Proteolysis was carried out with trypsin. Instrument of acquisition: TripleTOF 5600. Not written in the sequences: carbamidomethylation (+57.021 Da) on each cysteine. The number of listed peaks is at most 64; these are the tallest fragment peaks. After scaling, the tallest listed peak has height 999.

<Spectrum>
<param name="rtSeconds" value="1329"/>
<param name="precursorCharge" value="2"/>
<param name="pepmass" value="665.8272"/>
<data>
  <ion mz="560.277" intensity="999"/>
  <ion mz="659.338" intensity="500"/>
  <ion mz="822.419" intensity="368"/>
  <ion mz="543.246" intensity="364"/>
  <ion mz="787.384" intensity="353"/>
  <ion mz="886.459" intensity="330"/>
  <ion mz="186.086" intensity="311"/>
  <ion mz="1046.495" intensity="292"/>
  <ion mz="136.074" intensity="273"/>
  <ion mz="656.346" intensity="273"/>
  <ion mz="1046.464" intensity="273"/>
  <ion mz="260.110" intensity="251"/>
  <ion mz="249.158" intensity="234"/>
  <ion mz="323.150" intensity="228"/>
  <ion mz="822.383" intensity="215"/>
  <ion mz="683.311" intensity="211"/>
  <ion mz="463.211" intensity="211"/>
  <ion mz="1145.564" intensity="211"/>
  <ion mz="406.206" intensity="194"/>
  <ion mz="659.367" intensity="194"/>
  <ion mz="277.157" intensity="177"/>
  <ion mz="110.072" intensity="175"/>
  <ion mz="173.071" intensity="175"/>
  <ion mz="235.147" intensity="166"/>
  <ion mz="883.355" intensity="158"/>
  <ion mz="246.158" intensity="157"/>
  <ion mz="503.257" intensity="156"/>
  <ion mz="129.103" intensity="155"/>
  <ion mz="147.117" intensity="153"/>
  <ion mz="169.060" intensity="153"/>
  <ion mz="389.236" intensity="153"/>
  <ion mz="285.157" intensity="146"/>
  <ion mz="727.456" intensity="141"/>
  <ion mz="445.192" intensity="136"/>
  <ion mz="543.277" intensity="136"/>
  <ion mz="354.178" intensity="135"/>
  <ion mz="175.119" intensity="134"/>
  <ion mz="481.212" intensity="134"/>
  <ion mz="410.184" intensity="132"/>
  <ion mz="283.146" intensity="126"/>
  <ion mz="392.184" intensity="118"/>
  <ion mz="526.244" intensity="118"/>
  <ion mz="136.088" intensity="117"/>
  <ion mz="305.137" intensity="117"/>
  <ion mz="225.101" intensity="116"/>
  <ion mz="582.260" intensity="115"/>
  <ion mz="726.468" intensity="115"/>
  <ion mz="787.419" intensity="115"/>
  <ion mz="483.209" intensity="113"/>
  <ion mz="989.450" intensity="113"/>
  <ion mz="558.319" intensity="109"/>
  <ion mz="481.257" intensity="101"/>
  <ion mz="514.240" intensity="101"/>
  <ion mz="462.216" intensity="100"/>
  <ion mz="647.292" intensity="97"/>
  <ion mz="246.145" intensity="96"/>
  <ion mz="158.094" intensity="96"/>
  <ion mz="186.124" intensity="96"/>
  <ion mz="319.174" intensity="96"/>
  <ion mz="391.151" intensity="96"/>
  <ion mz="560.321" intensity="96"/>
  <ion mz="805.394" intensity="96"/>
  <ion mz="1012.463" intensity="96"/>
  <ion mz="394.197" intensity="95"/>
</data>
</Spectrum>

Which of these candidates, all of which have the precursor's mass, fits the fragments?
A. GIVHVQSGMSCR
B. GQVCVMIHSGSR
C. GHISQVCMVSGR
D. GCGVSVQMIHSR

(B)
Matching the b and y ions to the spectrum gives 1 for A, 13 for B, 3 for C and 1 for D.

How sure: 0.99
Fragment matches: 110.072 [Imm-H], 158.094 [a2], 169.060 [b2-NH3], 175.119 [y1], 186.086 [b2], 285.157 [b3], 319.174 [y3], 391.151 [int. CVM], 394.197 [y7²⁺], 406.206 [y4], 445.192 [b4], 481.257 [int. VMIH], 526.244 [b5-H2O], 656.346 [y6], 787.384 [y7], 886.459 [y8], 1012.463 [b9], 1046.495 [y9], 1145.564 [y10]